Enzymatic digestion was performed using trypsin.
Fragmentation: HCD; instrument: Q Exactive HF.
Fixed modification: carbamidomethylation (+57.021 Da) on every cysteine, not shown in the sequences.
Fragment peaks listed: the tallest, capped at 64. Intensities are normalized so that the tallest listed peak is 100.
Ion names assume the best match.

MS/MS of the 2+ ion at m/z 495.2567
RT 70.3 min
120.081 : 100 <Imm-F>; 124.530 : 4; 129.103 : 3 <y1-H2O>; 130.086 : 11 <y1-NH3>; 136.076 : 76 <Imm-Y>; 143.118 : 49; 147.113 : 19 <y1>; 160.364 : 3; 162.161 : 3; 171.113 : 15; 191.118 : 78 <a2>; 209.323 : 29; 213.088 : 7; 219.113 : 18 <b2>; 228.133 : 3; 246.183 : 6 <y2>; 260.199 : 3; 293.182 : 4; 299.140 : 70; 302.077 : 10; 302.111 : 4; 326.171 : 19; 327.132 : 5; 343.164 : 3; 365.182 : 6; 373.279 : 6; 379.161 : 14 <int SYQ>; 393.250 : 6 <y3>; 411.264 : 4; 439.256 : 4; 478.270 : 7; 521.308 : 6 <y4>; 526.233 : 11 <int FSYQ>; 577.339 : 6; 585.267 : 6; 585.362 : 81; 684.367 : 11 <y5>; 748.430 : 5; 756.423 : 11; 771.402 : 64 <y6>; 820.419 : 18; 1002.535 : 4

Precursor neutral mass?
It is 988.499 Da, since (m/z − 1.00728) × 2 gives that value.

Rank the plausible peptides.
AFSYQFVK - 0.99

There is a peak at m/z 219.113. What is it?
The peak at m/z 219.113 is assigned to b2, which represents the first 2 residues (AF), charge 1+.